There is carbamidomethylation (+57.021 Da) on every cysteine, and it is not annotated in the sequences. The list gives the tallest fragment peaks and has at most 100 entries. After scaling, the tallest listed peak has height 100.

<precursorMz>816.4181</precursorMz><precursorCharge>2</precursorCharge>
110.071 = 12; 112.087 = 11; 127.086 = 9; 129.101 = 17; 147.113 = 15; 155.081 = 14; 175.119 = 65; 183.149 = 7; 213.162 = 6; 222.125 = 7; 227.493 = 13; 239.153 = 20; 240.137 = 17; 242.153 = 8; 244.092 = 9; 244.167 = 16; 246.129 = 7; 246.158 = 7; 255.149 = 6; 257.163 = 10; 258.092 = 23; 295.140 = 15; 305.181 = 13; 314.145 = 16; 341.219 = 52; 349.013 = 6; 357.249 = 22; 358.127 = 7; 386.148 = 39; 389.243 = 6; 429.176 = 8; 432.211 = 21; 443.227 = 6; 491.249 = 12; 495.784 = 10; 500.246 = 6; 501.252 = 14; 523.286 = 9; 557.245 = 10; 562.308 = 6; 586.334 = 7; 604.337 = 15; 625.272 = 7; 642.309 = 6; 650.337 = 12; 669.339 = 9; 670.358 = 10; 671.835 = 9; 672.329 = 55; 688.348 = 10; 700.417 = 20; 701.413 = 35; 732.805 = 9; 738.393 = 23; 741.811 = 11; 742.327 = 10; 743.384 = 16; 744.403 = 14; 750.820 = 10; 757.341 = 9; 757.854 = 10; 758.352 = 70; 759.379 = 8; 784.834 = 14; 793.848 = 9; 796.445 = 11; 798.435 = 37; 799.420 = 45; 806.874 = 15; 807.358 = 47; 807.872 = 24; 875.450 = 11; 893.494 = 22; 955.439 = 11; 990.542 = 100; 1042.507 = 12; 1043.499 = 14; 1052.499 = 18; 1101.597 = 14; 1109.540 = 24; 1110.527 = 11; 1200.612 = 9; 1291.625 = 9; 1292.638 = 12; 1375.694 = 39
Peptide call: KQPCQPPPVVCPPK - very strong, 99%
PTMs: only the fixed ones | Calculated mass: 1630.8324 Da | Precursor error: -6.6 ppm | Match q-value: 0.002 | Precursor neutral mass: 1630.822 Da | Specificity: one end was not made by the enzyme | Order not fixed by the main ion series: K1-Q2, P3-Q5, P8-V10
Annotation:
* 129.101 = y1-H2O
* 147.113 = y1
* 239.153 = b2-H2O
* 240.137 = b2-NH3
* 244.167 = y2
* 257.163 = b2
* 341.219 = y3
* 386.148 = internal-QPC
* 495.784 = y9 2+
* 501.252 = y4
* 625.272 = b5-NH3
* 642.309 = b5
* 650.337 = internal-PPPVVC
* 688.348 = y12 2+
* 743.384 = b13 2+
* 796.445 = y7
* 893.494 = y8
* 990.542 = y9
* 1101.597 = y10-NH3
* 1291.625 = b11
* 1292.638 = b11 isotope
* 1375.694 = y12

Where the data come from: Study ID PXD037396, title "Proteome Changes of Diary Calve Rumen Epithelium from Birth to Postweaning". The sample under study is from Bos taurus. The enzyme used for digestion was trypsin. Instrument and fragmentation method: Q Exactive HF, HCD.